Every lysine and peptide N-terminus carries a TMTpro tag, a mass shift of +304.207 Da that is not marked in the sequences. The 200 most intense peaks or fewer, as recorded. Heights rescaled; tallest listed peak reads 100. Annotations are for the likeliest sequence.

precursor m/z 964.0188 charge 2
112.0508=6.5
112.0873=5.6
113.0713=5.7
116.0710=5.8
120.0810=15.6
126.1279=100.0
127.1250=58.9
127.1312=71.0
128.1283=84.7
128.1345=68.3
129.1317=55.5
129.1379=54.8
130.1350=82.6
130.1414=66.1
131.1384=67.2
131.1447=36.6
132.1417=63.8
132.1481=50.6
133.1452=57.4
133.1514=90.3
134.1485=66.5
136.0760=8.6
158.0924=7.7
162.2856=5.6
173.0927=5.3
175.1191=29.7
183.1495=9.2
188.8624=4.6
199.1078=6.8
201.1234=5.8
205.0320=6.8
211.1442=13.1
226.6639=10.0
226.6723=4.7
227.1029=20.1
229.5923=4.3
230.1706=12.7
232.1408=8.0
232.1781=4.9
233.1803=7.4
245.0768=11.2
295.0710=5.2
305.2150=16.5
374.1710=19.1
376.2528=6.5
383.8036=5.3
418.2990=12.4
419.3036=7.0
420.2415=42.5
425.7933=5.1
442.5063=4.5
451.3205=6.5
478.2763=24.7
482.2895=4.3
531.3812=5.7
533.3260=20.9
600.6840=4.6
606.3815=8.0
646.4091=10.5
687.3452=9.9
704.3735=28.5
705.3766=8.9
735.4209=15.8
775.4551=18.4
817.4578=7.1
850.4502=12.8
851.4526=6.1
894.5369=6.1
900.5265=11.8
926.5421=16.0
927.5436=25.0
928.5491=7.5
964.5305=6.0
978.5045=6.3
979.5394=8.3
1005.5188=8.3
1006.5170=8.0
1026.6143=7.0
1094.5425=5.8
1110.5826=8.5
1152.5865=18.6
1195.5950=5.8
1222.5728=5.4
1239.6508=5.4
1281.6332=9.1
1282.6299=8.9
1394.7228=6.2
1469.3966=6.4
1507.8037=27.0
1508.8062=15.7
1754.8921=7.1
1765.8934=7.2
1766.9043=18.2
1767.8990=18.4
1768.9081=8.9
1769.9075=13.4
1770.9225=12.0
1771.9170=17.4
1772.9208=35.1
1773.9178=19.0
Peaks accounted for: 126.1279 is reporter ion, 133.1514 is reporter ion, 128.1283 is reporter ion, 130.1350 is reporter ion, 127.1312 is reporter ion, 128.1345 is reporter ion, 131.1384 is reporter ion, 134.1485 is reporter ion, 130.1414 is reporter ion, 132.1417 is reporter ion, 127.1250 is reporter ion, 133.1452 is reporter ion, 129.1317 is reporter ion, 129.1379 is reporter ion, 132.1481 is reporter ion, 420.2415 is b1, 131.1447 is reporter ion, 175.1191 is y1, 704.3735 is y6, 1507.8037 is y13, 478.2763 is y4, 533.3260 is b2, 374.1710 is internal PEF, 1152.5865 is y10, 775.4551 is b4, 305.2150 is cleaved tag, 1508.8062 is y13 13C, 120.0810 is imm F, 646.4091 is b3, 687.3452 is y6-NH3, 1281.6332 is y11, 705.3766 is y6 13C, 1282.6299 is y11 13C, 1110.5826 is b7, 1005.5188 is y9, 979.5394 is b6, 1006.5170 is y9 13C, 232.1408 is y2, 158.0924 is y1-NH3, 817.4578 is y7, 1394.7228 is y12, 112.0873 is imm R-NH3
Peptide matches:
- DLIEFGMIPEFVGR | confident, 99%
Mods: only the fixed ones | Elemental formula: C83[13C]7H140N18[15N]2O24S | Precursor error: -0.8 ppm | Matched intensity: 73% | Backbone bonds with an ion: 11 of 13 | Source protein: ATP-dependent clpX-like chaperone, mitochondrial (CLPX, O76031) | Location: 486-499 | Order not shown by the fragments: P9-E10, F11-V12

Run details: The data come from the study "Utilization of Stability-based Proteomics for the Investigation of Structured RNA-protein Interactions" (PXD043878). Source species: Homo sapiens. Protease: trypsin. Instrument: Orbitrap Exploris 480; fragmentation: HCD.